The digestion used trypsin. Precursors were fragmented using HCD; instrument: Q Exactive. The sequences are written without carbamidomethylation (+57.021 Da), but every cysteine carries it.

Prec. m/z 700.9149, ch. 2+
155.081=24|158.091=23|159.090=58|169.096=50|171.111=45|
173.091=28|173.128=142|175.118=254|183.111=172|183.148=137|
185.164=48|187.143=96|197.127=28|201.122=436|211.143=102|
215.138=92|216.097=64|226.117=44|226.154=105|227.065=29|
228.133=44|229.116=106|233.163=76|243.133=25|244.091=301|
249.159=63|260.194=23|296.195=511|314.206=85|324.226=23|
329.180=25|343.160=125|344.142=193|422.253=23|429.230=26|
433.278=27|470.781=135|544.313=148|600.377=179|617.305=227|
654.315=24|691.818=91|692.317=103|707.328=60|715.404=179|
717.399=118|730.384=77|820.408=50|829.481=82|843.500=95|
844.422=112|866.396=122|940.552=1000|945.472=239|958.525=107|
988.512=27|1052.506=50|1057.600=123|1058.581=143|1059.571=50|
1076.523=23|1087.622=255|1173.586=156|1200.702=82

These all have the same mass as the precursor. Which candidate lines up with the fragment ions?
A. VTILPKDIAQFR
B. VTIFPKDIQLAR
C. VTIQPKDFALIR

B - VTIFPKDIQLAR.

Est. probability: 0.99
Fragment assignments: 158.091 (y1-NH3) | 173.128 (a2) | 175.118 (y1) | 183.111 (b2-H2O) | 187.143 (int. TI-CO) | 197.127 (int. TI-H2O) | 201.122 (b2) | 215.138 (int. TI) | 226.154 (int. PK) | 229.116 (int. DI) | 296.195 (b3-H2O) | 314.206 (b3) | 422.253 (y7++) | 470.781 (y8++) | 544.313 (y9++) | 600.377 (y5) | 715.404 (y6) | 843.500 (y7) | 940.552 (y8) | 1087.622 (y9) | 1200.702 (y10)